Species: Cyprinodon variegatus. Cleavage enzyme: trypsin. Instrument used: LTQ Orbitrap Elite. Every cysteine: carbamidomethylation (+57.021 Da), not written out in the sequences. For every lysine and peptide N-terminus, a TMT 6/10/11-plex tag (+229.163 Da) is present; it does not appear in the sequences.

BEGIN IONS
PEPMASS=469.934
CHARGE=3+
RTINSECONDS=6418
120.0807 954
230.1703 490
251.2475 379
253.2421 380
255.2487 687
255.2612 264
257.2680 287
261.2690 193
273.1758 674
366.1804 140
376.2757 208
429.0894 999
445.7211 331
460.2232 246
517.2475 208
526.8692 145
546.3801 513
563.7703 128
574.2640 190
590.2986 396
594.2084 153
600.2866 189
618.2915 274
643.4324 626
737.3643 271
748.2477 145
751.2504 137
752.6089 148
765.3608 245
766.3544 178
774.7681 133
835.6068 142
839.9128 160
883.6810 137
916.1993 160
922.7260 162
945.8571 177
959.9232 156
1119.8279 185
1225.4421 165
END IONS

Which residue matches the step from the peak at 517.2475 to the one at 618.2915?
The two peaks differ by 101.0440; this matches threonine (T), residue mass 101.0477.

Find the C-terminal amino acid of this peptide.
L/I (leucine or isoleucine).

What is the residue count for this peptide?
The peptide has 9 residues.

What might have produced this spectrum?
DDGTFPGKI
P(correct): 99%

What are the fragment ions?
y_3+ (546.3801); y_4+ (643.4324); b_2+ (460.2232); b_3+ (517.2475); b_4+ (618.2915); b_5+ (765.3608); b_4-H2O+ (600.2866); a_4+ (590.2986); a_5+ (737.3643); F immonium (120.0807); cleaved tag (230.1703)

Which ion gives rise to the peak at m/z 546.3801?
mz=546.3801; ion=y_3+; description=the last 3 residues (GKI), charge 1+

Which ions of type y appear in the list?
y3 and y4.